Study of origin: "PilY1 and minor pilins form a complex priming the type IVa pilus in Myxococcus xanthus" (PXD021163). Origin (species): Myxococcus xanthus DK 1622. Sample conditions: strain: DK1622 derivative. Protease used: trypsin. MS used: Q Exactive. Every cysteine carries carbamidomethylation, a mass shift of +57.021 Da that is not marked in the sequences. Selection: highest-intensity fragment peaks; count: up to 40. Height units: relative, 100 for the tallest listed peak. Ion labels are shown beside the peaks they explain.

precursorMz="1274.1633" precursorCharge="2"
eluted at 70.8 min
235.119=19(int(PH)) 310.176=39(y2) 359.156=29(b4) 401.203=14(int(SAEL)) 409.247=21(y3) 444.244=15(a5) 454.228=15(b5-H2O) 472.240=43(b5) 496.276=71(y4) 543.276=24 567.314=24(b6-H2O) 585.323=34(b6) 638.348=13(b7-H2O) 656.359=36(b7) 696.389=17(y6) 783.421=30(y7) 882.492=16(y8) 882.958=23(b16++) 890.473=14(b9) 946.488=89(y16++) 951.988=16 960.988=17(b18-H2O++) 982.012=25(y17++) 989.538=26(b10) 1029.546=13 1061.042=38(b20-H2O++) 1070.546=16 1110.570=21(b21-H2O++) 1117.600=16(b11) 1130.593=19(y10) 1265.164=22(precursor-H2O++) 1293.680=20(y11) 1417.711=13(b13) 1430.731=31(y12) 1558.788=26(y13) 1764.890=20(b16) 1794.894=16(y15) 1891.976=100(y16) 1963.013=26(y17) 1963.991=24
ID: ASAELLAPHVQHYTFVSSISVYK
Chance of being right: 0.99
Chemical formula: C118H179N29O34; Calculated mass: 2546.3169 Da; Error: -1.9 ppm; Share of listed intensity explained: 92%; Bond coverage: 16 of 22; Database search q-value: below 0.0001